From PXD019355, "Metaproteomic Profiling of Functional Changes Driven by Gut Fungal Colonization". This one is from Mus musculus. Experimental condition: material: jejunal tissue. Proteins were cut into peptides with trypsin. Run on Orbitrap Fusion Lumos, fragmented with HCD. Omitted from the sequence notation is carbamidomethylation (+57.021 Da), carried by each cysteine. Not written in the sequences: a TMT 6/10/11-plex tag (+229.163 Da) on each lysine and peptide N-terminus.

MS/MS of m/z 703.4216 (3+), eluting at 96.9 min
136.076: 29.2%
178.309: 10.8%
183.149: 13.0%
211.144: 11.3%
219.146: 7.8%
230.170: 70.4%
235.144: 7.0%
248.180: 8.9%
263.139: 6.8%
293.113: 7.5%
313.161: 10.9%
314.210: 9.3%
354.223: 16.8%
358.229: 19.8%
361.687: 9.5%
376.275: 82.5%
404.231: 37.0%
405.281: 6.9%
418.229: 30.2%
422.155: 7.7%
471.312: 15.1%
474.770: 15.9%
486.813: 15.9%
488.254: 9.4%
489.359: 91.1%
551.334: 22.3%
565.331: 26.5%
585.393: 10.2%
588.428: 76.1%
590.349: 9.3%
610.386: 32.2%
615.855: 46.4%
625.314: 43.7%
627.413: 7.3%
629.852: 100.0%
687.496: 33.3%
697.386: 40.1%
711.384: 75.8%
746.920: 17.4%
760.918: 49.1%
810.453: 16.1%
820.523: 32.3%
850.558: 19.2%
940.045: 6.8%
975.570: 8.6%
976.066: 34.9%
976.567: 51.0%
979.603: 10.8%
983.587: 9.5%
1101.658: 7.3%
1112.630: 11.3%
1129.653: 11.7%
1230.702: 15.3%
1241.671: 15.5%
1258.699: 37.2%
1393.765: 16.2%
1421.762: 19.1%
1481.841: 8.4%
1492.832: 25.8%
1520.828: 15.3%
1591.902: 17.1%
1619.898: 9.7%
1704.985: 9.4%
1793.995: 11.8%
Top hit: QLRPLYEEYVVLK
Estimated confidence: 99%
Modified residues: only the fixed ones; Monoisotopic mass: 2107.2447 Da; Matched intensity: 70%; Bonds covered: 9 of 12; Protein: Angiotensin-converting enzyme 2 (Ace2, Q8R0I0); Location: 175-187; Measured neutral mass: 2107.243 Da
Fragment assignments: imm Y = 136.076, int. PL-CO = 183.149, int. PL = 211.144, tag ion = 230.170, int. YV-CO = 235.144, int. YV = 263.139, int. YE = 293.113, b3²⁺ = 314.210, b4-NH3²⁺ = 354.223, b1 = 358.229, y1 = 376.275, int. YEE = 422.155, b2 = 471.312, y2 = 489.359, b7²⁺ = 565.331, y3 = 588.428, b3-NH3 = 610.386, b3 = 627.413, b8²⁺ = 629.852, y4 = 687.496, b9²⁺ = 711.384, b10²⁺ = 760.918, b11²⁺ = 810.453, b5-NH3 = 820.523, y5 = 850.558, y6 = 979.603, b6-NH3 = 983.587, a7 = 1101.658, b7-NH3 = 1112.630, b7 = 1129.653, a8 = 1230.702, b8-NH3 = 1241.671, b8 = 1258.699, a9 = 1393.765, b9 = 1421.762, y10 = 1481.841, a10 = 1492.832, b10 = 1520.828, a11 = 1591.902, b11 = 1619.898